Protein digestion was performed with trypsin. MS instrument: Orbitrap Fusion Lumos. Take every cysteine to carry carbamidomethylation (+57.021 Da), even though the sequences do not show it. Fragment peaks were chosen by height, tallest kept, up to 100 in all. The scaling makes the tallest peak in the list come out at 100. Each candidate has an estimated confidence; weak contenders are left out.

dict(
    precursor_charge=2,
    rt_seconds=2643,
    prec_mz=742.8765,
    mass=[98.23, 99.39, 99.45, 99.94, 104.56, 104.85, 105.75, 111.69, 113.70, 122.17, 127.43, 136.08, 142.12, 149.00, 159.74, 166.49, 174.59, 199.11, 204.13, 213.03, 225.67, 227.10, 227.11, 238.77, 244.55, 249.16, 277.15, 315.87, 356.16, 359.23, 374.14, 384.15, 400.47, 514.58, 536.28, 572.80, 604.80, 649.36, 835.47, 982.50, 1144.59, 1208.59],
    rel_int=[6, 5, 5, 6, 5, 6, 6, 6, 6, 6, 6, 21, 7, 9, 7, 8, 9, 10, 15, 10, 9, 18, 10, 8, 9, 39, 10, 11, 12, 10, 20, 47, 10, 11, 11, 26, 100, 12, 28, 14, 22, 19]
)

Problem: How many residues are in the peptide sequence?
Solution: The peptide is 13 residues long.

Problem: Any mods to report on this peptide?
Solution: Yes, specifically oxidation on M5.

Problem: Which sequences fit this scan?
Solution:
  IYPEM[Oxidation]SVLNAFGK (prob. 99%)

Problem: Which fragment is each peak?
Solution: 204.13 = y2 +GK; 536.28 = y5 +NAF; 649.36 = y6 +L; 835.47 = y8 +SV; 982.50 = y9 +M[Oxidation]; 1208.59 = y11 +PE; 604.80 = y11++; 277.15 = b2 +IY; 1144.59 = y11-CH4SO; 572.80 = y11-CH4SO++; 249.16 = a2; 199.11 = internal PE-CO; 227.10 = internal PE; 374.14 = internal PEM[Oxidation]; 136.08 = imm(Y)